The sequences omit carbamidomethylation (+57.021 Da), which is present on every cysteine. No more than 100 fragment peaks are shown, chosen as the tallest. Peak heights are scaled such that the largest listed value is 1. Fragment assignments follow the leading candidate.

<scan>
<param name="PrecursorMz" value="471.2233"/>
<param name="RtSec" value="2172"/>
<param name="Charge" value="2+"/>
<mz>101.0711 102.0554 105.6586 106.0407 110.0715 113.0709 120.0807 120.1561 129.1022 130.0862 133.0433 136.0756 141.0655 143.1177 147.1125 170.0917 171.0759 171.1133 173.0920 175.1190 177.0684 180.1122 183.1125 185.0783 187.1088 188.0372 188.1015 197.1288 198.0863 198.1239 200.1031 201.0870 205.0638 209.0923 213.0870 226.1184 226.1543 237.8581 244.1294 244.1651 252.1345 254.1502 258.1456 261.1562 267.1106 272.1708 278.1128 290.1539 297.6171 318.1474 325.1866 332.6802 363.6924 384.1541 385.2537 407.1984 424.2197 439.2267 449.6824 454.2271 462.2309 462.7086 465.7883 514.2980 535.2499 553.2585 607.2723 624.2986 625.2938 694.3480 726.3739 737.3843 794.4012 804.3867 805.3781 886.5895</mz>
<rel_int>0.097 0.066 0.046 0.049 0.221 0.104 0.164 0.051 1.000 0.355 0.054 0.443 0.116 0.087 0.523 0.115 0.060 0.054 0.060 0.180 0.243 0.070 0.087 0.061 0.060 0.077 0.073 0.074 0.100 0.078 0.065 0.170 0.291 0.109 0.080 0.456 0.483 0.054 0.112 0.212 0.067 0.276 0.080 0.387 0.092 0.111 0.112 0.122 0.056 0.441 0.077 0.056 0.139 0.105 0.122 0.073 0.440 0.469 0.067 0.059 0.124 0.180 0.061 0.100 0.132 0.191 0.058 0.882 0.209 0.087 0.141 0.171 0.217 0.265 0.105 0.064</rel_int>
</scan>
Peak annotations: y1 147.1125; y2 261.1562; y3 424.2197; y4 553.2585; y5 624.2986; y6 737.3843; y7 794.4012; b2 205.0638; b3 318.1474; y1-H2O 129.1022; y1-NH3 130.0862; y2-NH3 244.1294; y3-NH3 407.1984; y4-H2O 535.2499; y5-NH3 607.2723; b2-CH4SO 141.0655; b3-CH4SO 254.1502; b4-CH4SO 325.1866; b5-CH4SO 454.2271; a2 177.0684; a3 290.1539; p-CH4SO++ 439.2267; p-NH3++ 462.7086; GI-CO internal 143.1177; GI internal 171.1133; AE-CO internal 173.0920; AE internal 201.0870; YN internal 278.1128; immonium E 102.0554; immonium Y 136.0756
Call: M(+15.99)GIAEYNK
Estimated confidence: secure
Other candidates: none
Molecular formula: C40H64N10O14S
Theoretical neutral mass: 940.4324 Da
Precursor error: -0.4 ppm
Explained intensity: 59%
Protein match: Isoleucine--tRNA ligase, cytoplasmic (Iars1, Q8BU30)
Organism: Mus musculus
Observed mass: 940.432 Da

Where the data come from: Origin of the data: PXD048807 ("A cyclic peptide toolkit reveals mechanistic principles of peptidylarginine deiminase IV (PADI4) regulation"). organism=Mus musculus. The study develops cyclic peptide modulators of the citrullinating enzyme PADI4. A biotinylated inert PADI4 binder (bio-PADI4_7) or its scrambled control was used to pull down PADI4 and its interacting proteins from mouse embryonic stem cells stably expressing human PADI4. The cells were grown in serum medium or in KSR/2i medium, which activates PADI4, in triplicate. Conditions of this sample: strain: E14 mouse embryonic stem cells; material: cell lysate; genotype: stable expression of human PADI4; extract: cyclic peptide pull-down. Proteins were cut into peptides with trypsin. Mass spectrometer: Q Exactive. Fragmentation method: HCD.